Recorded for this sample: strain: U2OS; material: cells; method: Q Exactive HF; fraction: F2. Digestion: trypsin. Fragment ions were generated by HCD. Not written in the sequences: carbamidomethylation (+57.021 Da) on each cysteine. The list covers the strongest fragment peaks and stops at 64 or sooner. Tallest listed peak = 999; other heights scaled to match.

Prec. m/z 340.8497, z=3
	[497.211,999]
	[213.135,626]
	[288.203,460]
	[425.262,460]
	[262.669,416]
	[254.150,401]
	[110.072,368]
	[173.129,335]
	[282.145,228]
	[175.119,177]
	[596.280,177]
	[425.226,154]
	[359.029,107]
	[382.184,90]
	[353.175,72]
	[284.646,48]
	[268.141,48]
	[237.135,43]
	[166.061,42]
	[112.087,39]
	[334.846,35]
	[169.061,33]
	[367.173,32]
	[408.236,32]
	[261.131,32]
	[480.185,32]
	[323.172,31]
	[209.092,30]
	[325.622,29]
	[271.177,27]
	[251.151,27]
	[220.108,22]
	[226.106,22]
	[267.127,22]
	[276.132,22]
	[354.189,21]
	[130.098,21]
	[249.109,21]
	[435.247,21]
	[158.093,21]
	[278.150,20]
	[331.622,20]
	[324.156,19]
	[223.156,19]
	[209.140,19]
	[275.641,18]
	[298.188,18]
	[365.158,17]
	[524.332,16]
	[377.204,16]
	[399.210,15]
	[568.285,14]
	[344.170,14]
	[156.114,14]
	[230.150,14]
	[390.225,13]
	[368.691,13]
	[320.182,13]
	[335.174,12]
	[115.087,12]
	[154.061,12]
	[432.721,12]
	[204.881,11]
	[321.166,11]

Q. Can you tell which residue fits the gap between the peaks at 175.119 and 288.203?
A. The peaks are 113.084 apart, matching leucine or isoleucine (L/I) with residue mass 113.084.

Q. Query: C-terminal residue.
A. Arginine (R).

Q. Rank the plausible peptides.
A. (pyro)-QRNDVHLR
Conf.: confident

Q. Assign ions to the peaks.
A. y1 (175.119) | y2 (288.203) | y3 (425.262) | y3^2+ (213.135) | y4 (524.332) | y4^2+ (262.669) | y5^2+ (320.182) | y6^2+ (377.204) | b2 (268.141) | b3 (382.184) | b4 (497.211) | b4^2+ (249.109) | b5 (596.280) | b6^2+ (367.173) | y1-17 (158.093) | y2-17 (271.177) | y3-17 (408.236) | y6-17^2+ (368.691) | b3-17 (365.158) | b4-17 (480.185) | a3 (354.189) | a5 (568.285) | p-18^3+ (334.846) | p-17^3+ (335.174) | internal-VH-28 (209.140) | internal-HL-28 (223.156) | internal-VH (237.135) | internal-HL (251.151) | imm(H) (110.072) | imm(R-17) (112.087)

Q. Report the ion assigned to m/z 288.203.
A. The peak at m/z 288.203 is assigned to y2, which represents the last 2 residues (LR), charge 1+.

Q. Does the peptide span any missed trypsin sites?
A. 1, namely after R2.

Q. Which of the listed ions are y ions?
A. y1, y2, y3, y4, y5 and y6.

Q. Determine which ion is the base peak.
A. You are looking at b4 at m/z 497.211, which corresponds to the first 4 residues (QRND), charge 1+.